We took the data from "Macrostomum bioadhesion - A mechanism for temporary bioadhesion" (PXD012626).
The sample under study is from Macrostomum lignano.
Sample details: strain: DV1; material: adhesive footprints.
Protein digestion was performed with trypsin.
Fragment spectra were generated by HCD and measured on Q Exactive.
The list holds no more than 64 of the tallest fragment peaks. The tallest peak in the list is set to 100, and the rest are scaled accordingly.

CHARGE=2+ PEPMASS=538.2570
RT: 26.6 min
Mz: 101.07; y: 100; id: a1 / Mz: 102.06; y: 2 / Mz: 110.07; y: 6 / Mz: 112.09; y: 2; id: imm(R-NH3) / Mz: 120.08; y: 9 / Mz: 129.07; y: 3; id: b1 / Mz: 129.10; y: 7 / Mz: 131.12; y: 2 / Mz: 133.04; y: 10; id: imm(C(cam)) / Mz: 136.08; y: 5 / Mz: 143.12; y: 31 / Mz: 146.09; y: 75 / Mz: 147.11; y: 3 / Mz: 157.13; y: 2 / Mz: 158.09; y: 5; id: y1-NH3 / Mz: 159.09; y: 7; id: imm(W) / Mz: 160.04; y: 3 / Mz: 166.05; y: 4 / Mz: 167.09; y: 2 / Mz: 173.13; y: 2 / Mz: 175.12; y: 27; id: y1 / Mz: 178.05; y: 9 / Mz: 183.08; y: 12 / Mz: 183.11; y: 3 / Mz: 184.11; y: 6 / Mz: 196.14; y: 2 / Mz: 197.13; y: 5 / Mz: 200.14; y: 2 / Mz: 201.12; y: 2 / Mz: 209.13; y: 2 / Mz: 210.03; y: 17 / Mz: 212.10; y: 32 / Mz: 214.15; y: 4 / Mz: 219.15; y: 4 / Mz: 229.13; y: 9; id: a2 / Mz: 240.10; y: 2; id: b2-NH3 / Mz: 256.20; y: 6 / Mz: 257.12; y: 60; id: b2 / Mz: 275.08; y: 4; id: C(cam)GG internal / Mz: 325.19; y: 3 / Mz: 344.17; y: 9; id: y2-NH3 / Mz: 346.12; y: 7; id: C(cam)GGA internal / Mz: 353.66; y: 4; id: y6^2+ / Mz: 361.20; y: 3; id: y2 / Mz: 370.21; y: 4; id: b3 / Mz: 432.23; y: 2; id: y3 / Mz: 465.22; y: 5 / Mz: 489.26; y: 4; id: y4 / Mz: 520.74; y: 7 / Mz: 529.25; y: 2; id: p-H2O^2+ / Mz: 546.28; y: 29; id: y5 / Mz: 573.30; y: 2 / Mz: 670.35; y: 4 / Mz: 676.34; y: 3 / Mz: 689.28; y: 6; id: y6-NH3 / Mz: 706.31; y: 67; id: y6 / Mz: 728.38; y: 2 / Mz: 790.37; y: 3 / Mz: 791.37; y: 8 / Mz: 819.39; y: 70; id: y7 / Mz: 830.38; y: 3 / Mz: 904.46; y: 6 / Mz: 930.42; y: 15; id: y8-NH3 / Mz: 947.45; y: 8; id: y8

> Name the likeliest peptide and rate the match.
(cam)-AQIC(cam)GGAWR [90%]

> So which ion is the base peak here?
m/z 101.07: a1, the first residue (A), charge 1+, minus CO.